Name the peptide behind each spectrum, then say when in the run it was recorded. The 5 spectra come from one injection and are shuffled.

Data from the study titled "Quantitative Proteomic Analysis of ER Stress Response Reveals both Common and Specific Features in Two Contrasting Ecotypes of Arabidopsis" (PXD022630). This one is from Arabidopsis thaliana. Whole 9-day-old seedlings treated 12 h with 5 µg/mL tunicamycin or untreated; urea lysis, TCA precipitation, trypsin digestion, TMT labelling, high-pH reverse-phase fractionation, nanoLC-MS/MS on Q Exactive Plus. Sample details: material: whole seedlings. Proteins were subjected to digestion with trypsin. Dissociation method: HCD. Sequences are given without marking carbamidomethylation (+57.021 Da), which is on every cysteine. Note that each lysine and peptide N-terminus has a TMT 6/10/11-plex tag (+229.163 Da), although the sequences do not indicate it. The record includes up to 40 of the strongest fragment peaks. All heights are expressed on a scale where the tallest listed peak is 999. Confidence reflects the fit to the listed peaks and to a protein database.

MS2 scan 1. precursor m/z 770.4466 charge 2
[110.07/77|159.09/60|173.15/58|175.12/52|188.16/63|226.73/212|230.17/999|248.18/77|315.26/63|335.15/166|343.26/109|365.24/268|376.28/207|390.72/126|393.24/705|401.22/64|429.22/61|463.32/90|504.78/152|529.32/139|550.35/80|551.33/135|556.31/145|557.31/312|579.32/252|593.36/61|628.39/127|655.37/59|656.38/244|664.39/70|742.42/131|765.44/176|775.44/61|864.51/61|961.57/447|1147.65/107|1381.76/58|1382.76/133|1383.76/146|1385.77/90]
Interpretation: YWPVTNSSK (almost certain)
Peak identities:
376.28	y1
463.32	y2
550.35	y3
664.39	y4
765.44	y5
864.51	y6
961.57	y7
1147.65	y8
393.24	b1
579.32	b2
775.44	b4
365.24	a1
551.33	a2
159.09	W immonium
230.17	whole tag
RT: 23.8 min

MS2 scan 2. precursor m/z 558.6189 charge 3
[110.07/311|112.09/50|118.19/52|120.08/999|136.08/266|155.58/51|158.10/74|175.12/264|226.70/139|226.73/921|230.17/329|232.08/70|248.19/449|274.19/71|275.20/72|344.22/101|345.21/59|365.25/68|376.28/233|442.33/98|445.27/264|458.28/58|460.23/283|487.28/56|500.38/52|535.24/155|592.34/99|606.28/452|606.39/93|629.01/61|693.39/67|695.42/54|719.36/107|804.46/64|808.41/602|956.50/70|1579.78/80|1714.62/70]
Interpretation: NTFTDFIACAER (almost certain)
Peak identities:
175.12	y1
535.24	y4
606.28	y5
719.36	y6
344.22	b1
445.27	b2
592.34	b3
693.39	b4
808.41	b5
158.10	y1-NH3
232.08	int(AC)
112.09	R-NH3 immonium
120.08	F immonium
230.17	whole tag
RT: 33.2 min

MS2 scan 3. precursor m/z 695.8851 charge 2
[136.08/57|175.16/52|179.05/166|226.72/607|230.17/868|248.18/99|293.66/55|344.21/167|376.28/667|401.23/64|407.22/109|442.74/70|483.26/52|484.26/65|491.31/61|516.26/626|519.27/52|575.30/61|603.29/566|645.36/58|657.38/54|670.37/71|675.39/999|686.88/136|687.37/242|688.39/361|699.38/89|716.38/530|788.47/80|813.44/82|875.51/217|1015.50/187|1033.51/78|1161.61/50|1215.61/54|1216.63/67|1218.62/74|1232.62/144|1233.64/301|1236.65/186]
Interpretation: NGDSIPSDK (highly likely)
Peak identities:
376.28	y1
491.31	y2
675.39	y4
788.47	y5
875.51	y6
344.21	b1
401.23	b2
516.26	b3
603.29	b4
716.38	b5
813.44	b6
1015.50	b8
657.38	y4-H2O
575.30	a4
688.39	a5
686.88	precursor-H2O++
687.37	precursor-NH3++
230.17	whole tag
RT: 9.3 min

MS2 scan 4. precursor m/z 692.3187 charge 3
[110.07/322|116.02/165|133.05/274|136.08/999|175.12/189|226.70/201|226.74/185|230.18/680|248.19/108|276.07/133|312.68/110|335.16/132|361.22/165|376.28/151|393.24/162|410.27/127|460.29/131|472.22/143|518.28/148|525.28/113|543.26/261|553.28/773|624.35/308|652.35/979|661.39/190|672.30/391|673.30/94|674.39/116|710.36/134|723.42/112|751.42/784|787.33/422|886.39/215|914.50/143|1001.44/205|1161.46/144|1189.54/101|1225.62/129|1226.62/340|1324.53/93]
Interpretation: YCVVYCDVDEAHCR (almost certain)
Peak identities:
175.12	y1
335.16	y2
472.22	y3
543.26	y4
672.30	y5
787.33	y6
886.39	y7
1001.44	y8
1161.46	y9
1324.53	y10
393.24	b1
553.28	b2
652.35	b3
751.42	b4
1189.54	b7
525.28	a2
624.35	a3
723.42	a4
276.07	int(CD)
110.07	H immonium
133.05	C(cam) immonium
136.08	Y immonium
230.18	whole tag
673.30	y5 isotope
RT: 15.7 min

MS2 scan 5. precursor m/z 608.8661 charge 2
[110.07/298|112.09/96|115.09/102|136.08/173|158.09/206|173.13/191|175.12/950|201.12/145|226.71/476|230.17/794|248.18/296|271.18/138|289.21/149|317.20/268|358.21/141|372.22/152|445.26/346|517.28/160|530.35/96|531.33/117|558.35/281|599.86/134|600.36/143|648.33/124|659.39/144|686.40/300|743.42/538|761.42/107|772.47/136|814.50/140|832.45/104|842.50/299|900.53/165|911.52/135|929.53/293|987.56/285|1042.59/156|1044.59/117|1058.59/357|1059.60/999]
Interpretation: SQLQGVSLR (highly likely)
Peak identities:
175.12	y1
531.33	y5
659.39	y6
772.47	y7
900.53	y8
317.20	b1
445.26	b2
558.35	b3
686.40	b4
743.42	b5
842.50	b6
929.53	b7
158.09	y1-NH3
271.18	y2-NH3
358.21	y3-NH3
911.52	b7-H2O
289.21	a1
530.35	a3
814.50	a6
599.86	precursor-H2O++
600.36	precursor-NH3++
173.13	int(SL-CO)
201.12	int(SL)
112.09	R-NH3 immonium
230.17	whole tag
RT: 14.4 min